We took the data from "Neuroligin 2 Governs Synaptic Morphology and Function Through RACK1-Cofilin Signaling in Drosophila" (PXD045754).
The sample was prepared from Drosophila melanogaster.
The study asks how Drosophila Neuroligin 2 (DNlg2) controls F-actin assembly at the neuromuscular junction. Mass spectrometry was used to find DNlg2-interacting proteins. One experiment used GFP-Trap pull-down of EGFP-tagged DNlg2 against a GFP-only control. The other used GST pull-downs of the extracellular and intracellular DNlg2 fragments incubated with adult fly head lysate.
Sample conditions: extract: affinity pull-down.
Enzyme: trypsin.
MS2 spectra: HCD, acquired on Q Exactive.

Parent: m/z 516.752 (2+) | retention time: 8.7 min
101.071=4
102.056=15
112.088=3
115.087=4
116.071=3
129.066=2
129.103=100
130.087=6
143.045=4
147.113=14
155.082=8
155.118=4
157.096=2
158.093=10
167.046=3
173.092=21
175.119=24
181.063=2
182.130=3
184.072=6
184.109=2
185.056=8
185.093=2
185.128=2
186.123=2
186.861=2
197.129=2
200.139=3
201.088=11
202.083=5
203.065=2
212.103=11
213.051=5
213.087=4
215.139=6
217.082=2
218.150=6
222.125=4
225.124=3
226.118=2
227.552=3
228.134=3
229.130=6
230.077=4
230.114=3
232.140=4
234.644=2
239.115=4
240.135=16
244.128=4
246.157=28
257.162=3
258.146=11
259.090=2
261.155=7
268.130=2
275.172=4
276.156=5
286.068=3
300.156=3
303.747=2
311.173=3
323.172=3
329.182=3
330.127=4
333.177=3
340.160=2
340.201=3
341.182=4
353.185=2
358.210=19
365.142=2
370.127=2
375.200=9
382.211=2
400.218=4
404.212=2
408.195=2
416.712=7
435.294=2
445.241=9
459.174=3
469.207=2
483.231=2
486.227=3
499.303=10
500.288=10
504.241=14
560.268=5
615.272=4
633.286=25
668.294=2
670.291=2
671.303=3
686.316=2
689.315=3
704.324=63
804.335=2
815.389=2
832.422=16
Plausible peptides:
#1 AEKAEEEAR: 0.99
Modifications: none; Molecular formula: C41H69N13O18; Calculated monoisotopic mass: 1031.4884 Da; Cleavages seen: 7 of 8; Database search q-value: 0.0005; Precursor neutral mass: 1031.489 Da
Peak annotations:
m/z 102.06: E immonium
m/z 112.09: R-NH3 immonium
m/z 158.09: y1-NH3+
m/z 173.09: a2+
m/z 175.12: y1+
m/z 201.09: b2+
m/z 229.13: y2-NH3+
m/z 246.16: y2+
m/z 311.17: b3-H2O+
m/z 329.18: b3+
m/z 375.20: y3+
m/z 382.21: b4-H2O+
m/z 400.22: b4+
m/z 408.20: y7-NH3++
m/z 416.71: y7++
m/z 459.17: AEEE internal
m/z 486.23: y4-H2O+
m/z 504.24: y4+
m/z 615.27: y5-H2O+
m/z 633.29: y5+
m/z 686.32: y6-H2O+
m/z 704.32: y6+
m/z 815.39: y7-NH3+
m/z 832.42: y7+
Likely interfering peptide: NDDEDSPNK, charge 2, m/z 517.21; its peaks: y1+ 147.11, b2+ 230.08, y2+ 261.16, y3+ 358.21, y4+ 445.24, y5+ 560.27, y6+ 689.32, y7+ 804.34